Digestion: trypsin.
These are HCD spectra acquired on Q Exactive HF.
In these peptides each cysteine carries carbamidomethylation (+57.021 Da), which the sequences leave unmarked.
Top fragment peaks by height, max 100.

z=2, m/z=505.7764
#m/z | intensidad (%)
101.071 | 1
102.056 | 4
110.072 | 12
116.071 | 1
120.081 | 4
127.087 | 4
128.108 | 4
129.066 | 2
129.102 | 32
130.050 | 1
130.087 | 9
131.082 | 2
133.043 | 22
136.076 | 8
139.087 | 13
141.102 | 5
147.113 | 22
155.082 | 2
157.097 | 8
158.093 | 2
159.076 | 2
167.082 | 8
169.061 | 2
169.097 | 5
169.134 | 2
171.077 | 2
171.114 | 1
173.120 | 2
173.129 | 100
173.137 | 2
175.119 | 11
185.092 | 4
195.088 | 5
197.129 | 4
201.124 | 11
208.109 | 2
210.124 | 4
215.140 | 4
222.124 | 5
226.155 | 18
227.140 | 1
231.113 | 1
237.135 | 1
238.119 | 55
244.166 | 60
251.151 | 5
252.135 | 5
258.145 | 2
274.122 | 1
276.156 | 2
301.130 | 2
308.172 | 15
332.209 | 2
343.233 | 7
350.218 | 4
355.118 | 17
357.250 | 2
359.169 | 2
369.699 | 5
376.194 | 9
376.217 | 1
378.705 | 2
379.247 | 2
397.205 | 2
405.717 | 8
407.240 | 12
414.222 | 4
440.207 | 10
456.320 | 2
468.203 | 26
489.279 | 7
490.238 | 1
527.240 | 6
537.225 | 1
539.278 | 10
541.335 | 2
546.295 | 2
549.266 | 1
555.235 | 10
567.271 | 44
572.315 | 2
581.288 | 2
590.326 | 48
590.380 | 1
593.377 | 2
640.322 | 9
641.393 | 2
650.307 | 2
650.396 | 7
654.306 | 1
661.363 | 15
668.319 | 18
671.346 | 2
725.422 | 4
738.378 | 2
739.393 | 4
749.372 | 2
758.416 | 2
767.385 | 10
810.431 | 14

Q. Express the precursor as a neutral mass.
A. In daltons, 1009.538, from (m/z − 1.00728) × 2.

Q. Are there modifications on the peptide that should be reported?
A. None.

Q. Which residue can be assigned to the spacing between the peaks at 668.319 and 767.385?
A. The separation is 99.066, consistent with valine (V) at residue mass 99.068.

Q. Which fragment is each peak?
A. 110.072 -> imm(H) | 129.102 -> y1-H2O | 130.087 -> y1-NH3 | 133.043 -> imm(C(cam)) | 147.113 -> y1 | 173.129 -> a2 | 201.124 -> b2 | 226.155 -> y2-H2O | 227.140 -> y2-NH3 | 244.166 -> y2 | 308.172 -> internal GHL | 343.233 -> y3 | 350.218 -> internal HLV | 355.118 -> internal CGH | 397.205 -> y7-NH3++ | 405.717 -> y7++ | 407.240 -> internal GHLV | 456.320 -> y4 | 468.203 -> internal LCGH | 527.240 -> a5 | 537.225 -> b5-H2O | 555.235 -> b5 | 593.377 -> y5 | 640.322 -> a6 | 650.307 -> b6-H2O | 650.396 -> y6 | 668.319 -> b6 | 739.393 -> a7 | 749.372 -> b7-H2O | 767.385 -> b7 | 810.431 -> y7

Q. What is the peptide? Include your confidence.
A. SLCGHLVPK
Confidence: very strong
Not ruled out: -

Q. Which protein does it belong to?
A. Laminin subunit beta-2 (LAMB2, P55268), residues 652 to 660.

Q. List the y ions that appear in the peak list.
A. y1, y2, y3, y4, y5, y6 and y7.

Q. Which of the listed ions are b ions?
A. b2, b5, b6 and b7.